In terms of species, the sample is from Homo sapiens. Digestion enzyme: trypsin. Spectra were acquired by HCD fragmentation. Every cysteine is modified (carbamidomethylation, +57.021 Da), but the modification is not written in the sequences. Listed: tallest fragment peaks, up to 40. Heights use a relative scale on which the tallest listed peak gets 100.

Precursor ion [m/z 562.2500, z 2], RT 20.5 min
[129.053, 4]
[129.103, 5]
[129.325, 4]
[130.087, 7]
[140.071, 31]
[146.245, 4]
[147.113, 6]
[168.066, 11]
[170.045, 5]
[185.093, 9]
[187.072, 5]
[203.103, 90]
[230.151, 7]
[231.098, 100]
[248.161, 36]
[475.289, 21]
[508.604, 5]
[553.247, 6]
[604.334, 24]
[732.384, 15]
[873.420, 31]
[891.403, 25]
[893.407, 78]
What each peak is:
129.10,y1-18
130.09,y1-17
147.11,y1
203.10,a2
230.15,y2-18
231.10,b2
248.16,y2
475.29,y4
553.25,parent-18(2+)
604.33,y5
893.41,y7
Sequence: TECQ(deam)ENITK, 99%
Calculated monoisotopic mass: 1122.4863 Da; Precursor mass error: -0.8 ppm; Share of listed intensity explained: 72%; Bond coverage: 5 of 8; Source protein: ATPase PAAT (PAAT, Q9H8K7); Order taken from the database: T1-E2, C3-Q4, N6-I7